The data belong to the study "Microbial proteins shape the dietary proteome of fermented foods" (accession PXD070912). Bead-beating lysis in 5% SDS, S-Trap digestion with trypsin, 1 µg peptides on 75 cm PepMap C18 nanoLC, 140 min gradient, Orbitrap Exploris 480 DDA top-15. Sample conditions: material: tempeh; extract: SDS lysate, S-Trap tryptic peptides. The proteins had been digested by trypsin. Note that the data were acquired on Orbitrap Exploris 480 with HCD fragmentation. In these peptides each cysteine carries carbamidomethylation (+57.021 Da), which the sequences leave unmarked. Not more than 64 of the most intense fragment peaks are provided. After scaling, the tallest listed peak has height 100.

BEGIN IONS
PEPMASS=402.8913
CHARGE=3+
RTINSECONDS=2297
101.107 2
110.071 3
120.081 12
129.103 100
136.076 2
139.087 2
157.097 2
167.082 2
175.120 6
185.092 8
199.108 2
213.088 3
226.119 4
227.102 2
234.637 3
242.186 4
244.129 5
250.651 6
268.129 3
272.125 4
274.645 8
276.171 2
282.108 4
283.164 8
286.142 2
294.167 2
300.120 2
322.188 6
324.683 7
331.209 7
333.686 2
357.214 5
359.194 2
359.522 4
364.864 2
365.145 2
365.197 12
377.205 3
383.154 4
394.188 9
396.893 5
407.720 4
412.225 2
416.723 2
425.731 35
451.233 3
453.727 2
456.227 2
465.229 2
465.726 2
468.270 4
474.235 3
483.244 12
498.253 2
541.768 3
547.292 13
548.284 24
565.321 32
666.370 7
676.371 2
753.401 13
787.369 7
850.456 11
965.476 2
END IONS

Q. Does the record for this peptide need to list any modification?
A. No modification to report.

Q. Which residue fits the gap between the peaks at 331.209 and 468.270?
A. The match is histidine (H): gap 137.061, residue mass 137.059.

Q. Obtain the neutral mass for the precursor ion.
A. 1205.652 Da, from (m/z − 1.00728) × 3.

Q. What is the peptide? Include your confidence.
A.
1. IKDPSTPHGVR	99%

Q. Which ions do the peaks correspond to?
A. 101.107 [immonium K], 110.071 [immonium H], 129.103 [int. GV-CO], 157.097 [int. GV], 167.082 [int. PS-H2O], 175.120 [y1+], 185.092 [int. PS], 199.108 [int. TP], 213.088 [int. DP], 234.637 [y4++], 242.186 [b2+], 244.129 [int. KD], 268.129 [int. PST-H2O], 282.108 [int. DPS-H2O], 283.164 [y5++], 286.142 [int. PST], 300.120 [int. DPS], 324.683 [y6-H2O++], 331.209 [y3+], 333.686 [y6++], 357.214 [b3+], 365.197 [y10+++], 377.205 [y7++], 396.893 [precursor-H2O+++], 416.723 [y8-H2O++], 425.731 [y8++], 468.270 [y4+], 474.235 [y9-H2O++], 483.244 [y9++], 547.292 [y10++], 565.321 [y5+], 666.370 [y6+], 753.401 [y7+], 850.456 [y8+], 965.476 [y9+]